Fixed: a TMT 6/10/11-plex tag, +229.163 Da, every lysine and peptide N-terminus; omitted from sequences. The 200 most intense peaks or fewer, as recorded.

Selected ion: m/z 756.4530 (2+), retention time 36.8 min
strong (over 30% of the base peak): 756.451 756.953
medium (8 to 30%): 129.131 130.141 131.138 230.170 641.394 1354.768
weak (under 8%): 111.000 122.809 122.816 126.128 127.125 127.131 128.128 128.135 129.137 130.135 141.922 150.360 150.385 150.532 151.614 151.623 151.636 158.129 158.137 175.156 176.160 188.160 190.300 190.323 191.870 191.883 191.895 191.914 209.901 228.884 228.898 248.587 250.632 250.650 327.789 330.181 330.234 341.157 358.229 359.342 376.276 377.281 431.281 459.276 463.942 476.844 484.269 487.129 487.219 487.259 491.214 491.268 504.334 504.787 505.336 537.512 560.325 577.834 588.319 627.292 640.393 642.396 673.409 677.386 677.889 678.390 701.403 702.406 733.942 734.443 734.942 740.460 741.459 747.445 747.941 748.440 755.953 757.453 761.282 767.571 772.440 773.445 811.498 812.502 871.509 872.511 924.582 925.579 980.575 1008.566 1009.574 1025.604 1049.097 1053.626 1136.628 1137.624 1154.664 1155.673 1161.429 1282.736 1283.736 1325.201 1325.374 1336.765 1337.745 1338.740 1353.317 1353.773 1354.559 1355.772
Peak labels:
376.276 → y1 +K
504.334 → y2 +Q
641.394 → y3 +H
740.460 → y4 +V
811.498 → y5 +A
924.582 → y6 +I
1053.626 → y7 +E
1154.664 → y8 +T
577.834 → y8++
358.229 → b1 +Q
459.276 → b2 +T
588.319 → b3 +E
701.403 → b4 +I
772.440 → b5 +A
871.509 → b6 +V
1008.566 → b7 +H
504.787 → b7++
1136.628 → b8 +Q
330.234 → a1
431.281 → a2
560.325 → a3
673.409 → a4
980.575 → a7
747.445 → precursor-H2O++
747.941 → precursor-NH3++
756.451 → precursor++
230.170 → cleaved tag
126.128 → reporter ion
127.125 → reporter ion
127.131 → reporter ion
128.128 → reporter ion
128.135 → reporter ion
129.131 → reporter ion
129.137 → reporter ion
130.135 → reporter ion
130.141 → reporter ion
131.138 → reporter ion
377.281 → y1 iso1
505.336 → y2 iso1
642.396 → y3 iso1
702.406 → b4 iso1
741.459 → y4 iso1
748.440 → precursor-NH3++ iso1
756.953 → precursor++ iso1
757.453 → precursor++ iso2
773.445 → b5 iso1
812.502 → y5 iso1
872.511 → b6 iso1
925.579 → y6 iso1
1009.574 → b7 iso1
1137.624 → b8 iso1
1155.673 → y8 iso1
Best candidate: QTEIAVHQK
Confidence: near certain, 99%
Mods: only the fixed ones | Molecular formula: C61[13C]8H116N16[15N]2O19 | Calculated mass: 1510.8873 Da | Matched intensity: 79% | Bonds covered: 8 of 8 | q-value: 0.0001 | Observed mass: 1510.891 Da

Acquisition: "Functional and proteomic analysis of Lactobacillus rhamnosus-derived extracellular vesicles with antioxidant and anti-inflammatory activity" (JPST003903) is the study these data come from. The sample under study is from Lacticaseibacillus rhamnosus. Experimental condition: strain: BS-Pro-8 (KCTC 15876BP); material: bacterial vesicles (extracellular vesicles and cell-derived vesicles, pooled); method: TMT 6-plex, nano-LC C18, Orbitrap Exploris 480; tmt channels: extracellular vesicles and cell-derived vesicles. Proteins were proteolysed with trypsin. Which fragmentation method? HCD.